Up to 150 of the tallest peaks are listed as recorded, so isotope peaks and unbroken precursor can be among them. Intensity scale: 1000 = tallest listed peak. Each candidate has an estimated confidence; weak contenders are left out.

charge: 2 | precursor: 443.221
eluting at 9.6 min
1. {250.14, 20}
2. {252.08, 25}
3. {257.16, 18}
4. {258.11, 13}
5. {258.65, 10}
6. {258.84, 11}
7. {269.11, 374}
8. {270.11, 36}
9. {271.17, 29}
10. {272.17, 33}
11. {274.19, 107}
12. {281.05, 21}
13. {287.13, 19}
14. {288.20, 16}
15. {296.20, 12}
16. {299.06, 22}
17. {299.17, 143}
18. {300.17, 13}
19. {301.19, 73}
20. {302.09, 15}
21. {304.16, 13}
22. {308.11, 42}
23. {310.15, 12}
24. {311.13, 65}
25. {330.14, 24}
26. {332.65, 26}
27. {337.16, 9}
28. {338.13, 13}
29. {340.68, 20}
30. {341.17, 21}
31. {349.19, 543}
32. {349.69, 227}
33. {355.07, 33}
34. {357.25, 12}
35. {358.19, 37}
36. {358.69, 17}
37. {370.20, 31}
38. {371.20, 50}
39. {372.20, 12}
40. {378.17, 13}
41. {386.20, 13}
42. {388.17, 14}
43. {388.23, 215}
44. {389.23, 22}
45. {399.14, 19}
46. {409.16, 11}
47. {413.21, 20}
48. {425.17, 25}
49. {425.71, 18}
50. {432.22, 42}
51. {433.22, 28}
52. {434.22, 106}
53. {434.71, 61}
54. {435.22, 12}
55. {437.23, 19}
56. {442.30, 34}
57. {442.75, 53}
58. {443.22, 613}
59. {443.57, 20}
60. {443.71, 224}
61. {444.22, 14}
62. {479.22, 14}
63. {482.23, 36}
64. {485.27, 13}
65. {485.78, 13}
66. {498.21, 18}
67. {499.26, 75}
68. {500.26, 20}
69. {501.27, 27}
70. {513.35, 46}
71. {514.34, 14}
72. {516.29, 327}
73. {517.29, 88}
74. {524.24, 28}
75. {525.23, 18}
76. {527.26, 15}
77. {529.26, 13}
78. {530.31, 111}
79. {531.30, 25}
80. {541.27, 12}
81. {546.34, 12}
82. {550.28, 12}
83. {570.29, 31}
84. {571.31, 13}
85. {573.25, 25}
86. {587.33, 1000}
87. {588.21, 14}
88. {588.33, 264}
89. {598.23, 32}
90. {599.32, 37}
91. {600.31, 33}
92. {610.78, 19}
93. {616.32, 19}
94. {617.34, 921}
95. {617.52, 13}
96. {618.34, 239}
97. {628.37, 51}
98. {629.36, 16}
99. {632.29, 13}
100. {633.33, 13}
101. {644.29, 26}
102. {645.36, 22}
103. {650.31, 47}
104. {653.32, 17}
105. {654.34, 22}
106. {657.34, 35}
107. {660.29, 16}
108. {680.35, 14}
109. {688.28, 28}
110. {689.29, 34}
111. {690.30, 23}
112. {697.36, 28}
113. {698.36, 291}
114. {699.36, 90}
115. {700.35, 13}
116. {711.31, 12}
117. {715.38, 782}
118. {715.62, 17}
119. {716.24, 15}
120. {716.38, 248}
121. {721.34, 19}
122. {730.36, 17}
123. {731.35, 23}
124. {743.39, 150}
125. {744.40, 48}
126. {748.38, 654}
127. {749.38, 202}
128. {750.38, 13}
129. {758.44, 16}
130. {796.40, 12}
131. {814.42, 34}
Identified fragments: y2 at 288.20, y5 at 530.31, y6 at 617.34, y7 at 748.38, b2 at 269.11, b6 at 598.23, b7 at 711.31, y2-NH3 at 271.17, y6-H2O at 599.32, y6-NH3 at 600.31, y6-H2O^2+ at 300.17, y7-H2O at 730.36, y7-NH3 at 731.35, b3-H2O at 338.13, parent-H2O^2+ at 434.22, int SGGQ at 330.14, y6 M+1 at 618.34, y7 M+1 at 749.38, y7 M+2 at 750.38
Possible sequences:
#1 HMSGGQLR	secure, 99%
PTMs: none | Molecular formula: C35H60N14O11S | Calculated monoisotopic mass: 884.4287 Da | Backbone bonds with an ion: 5 of 7 | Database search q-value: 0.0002
Probable co-eluting peptide: GLQAQNVR, 2+, precursor 443.25. Ions: y2 at 274.19, b3 at 299.17, y3 at 388.23, y4 at 516.29, y5 at 587.33, y6 at 715.38

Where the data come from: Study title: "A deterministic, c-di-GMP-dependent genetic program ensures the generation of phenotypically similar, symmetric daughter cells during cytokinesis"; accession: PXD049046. The sample analysed here came from Myxococcus xanthus. Conditions of this sample: material: cells; treatment: biotin 100 µM and cephalexin 35 µg/ml; time: 4 h; medium: 1% CTT liquid medium; extract: streptavidin enrichment of biotinylated proteins, on-bead tryptic digest. Peptides were produced with trypsin as the protease. Precursors were fragmented using HCD; instrument: Orbitrap Exploris 480.